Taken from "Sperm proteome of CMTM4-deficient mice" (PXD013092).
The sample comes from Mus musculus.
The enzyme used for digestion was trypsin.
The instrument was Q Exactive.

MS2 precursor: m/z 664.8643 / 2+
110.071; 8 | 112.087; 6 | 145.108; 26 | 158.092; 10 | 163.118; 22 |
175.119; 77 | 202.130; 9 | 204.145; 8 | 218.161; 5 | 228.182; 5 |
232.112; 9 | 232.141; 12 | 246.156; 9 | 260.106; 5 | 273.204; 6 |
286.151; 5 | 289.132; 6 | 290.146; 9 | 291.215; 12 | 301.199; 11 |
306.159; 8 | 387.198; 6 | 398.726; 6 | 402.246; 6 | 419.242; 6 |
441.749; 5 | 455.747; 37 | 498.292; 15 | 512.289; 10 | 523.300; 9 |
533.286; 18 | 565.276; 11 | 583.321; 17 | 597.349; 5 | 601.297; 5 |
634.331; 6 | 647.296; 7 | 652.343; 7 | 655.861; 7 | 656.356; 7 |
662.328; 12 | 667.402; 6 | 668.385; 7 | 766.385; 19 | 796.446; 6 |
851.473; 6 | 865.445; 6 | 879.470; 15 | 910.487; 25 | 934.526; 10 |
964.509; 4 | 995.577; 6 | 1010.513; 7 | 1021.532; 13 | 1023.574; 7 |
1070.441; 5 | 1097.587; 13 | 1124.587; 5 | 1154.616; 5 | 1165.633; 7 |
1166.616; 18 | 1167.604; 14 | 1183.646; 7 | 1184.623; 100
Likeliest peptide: (+144.10)-SYK(+144.10)ENIMR
Match probability: 0.99
Next best: none in contention
Modified residues: an iTRAQ 4-plex tag on the N-terminus and an iTRAQ 4-plex tag on K3 | Theoretical neutral mass: 1327.7162 Da | Matched intensity: 43% | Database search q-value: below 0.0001
Fragment annotation: imm. R-NH3 at 112.087, whole tag at 145.108, y1-NH3 at 158.092, y1 at 175.119, a1 at 204.145, b1 at 232.141, y2-NH3 at 289.132, y2 at 306.159, b4²⁺ at 398.726, y3 at 419.242, b5²⁺ at 455.747, b6²⁺ at 512.289, y4 at 533.286, prec-H2O²⁺ at 655.861, prec-NH3²⁺ at 656.356, y5 at 662.328, b3 at 667.402, b4 at 796.446, b5 at 910.487, y6 at 934.526, a6 at 995.577, b6 at 1023.574, y7 at 1097.587, b7 at 1154.616